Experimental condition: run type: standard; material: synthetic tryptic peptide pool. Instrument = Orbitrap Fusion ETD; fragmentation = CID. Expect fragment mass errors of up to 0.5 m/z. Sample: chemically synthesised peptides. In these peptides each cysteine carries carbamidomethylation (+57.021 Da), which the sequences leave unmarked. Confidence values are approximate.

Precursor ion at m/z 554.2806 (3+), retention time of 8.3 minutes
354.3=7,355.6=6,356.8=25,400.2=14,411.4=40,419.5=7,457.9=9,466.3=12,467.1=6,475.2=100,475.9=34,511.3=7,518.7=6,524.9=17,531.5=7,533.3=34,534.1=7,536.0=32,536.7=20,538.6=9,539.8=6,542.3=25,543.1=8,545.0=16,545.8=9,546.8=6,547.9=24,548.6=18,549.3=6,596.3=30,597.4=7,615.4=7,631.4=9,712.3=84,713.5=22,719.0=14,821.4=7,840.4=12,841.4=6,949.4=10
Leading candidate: SHRSQPQQPSQPQR
How sure: near certain, 99%
PTMs: none
Explained intensity: 62%
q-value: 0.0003
Precursor neutral mass: 1659.820 Da
Order not fixed by the main ion series: S1-H2, R3-Q5, P6-Q7, S10-Q11, P12-R14
Labelled peaks:
- y6^2, 356.8
- y3, 400.2
- b7^2, 411.4
- b8-18^2, 466.3
- b8^2, 475.2
- y4-17, 511.3
- y9^2, 533.3
- precursor-18^3, 548.6
- b5, 596.3
- y5, 615.4
- b11^2, 631.4
- y6, 712.3
- y6 isotope, 713.5
- y12^2, 719.0
- b7, 821.4
- y7, 840.4
- y7 isotope, 841.4
- b8, 949.4